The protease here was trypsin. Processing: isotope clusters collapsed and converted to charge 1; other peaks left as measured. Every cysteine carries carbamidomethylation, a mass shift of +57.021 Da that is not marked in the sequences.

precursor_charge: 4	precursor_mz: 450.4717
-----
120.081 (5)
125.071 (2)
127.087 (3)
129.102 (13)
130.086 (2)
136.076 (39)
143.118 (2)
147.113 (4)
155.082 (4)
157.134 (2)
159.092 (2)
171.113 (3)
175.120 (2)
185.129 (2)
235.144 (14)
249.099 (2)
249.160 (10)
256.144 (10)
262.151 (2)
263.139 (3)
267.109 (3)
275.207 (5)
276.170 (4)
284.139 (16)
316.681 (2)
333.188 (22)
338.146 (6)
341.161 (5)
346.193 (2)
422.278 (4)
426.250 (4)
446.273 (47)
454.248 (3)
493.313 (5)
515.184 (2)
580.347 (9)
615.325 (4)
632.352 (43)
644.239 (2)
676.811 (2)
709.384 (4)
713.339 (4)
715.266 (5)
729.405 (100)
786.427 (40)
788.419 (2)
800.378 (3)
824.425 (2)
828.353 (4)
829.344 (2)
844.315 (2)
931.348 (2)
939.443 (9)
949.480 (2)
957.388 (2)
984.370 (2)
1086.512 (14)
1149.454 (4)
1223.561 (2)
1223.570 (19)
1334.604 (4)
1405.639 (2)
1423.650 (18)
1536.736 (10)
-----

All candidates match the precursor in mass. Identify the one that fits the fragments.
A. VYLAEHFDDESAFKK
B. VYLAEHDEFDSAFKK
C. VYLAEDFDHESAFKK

A, namely VYLAEHFDDESAFKK. Match counts for b and y ions: 13 for A, 11 for B and 11 for C.

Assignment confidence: 99%
Peak labels:
ion	m/z
y1	147.113
y2	275.207
y3	422.278
y4	493.313
y5	580.347
y6	709.384
y8	939.443
y9	1086.512
y10	1223.570
y11^2+	676.811
y12	1423.650
y13	1536.736
b2	263.139
y1-18	129.102
y1-17	130.086
y6-18^2+	346.193
y11-18	1334.604
y12-18	1405.639
a2	235.144
AEH internal	338.146
F immonium	120.081
Y immonium	136.076